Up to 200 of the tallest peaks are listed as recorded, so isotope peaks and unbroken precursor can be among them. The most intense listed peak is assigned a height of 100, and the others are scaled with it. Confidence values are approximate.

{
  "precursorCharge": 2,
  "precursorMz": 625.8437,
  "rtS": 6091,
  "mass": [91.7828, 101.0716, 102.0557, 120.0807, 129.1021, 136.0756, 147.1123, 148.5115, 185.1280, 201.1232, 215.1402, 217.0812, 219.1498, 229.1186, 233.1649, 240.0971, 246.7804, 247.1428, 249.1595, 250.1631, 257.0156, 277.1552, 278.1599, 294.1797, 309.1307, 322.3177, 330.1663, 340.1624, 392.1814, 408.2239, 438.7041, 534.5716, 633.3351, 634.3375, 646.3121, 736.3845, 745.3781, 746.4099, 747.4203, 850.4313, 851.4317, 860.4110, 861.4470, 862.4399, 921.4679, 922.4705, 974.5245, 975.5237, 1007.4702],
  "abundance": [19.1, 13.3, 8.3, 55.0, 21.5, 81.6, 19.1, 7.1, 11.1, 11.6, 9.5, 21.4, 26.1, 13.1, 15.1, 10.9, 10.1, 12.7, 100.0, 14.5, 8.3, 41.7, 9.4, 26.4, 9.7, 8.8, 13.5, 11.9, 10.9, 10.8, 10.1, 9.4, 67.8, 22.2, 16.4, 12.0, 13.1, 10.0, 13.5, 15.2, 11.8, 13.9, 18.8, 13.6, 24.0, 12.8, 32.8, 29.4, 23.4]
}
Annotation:
* 147.11 = y1
* 294.18 = y2
* 408.22 = y3
* 633.34 = y5
* 746.41 = y6
* 861.45 = y7
* 974.52 = y8
* 277.16 = b2
* 129.10 = y1-H2O
* 249.16 = a2
* 201.12 = internal-LD-CO
* 229.12 = internal-LD
* 340.16 = internal-PQN
* 392.18 = internal-YLD
* 101.07 = imm(Q)
* 120.08 = imm(F)
* 136.08 = imm(Y)
* 250.16 = a2 isotope
* 278.16 = b2 isotope
* 634.34 = y5 isotope
* 975.52 = y8 isotope
ID: IYLDLPQNFK
Match probability: 0.99
Chemical formula: C60H91N13O16
Explained intensity: 62%
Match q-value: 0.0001
From protein: E3 ubiquitin-protein ligase RNF14 (Rnf14, Q9JI90)
Probably mixed in: TDIANLAEEFK (2+), giving b2 217.08, b3 330.17, y6 736.38, y7 850.43, y8 921.47

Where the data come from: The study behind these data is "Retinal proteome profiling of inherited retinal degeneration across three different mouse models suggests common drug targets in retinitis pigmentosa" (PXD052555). The specimen is from Mus musculus. The digesting enzyme was trypsin. Fragmentation: HCD; instrument: Q Exactive.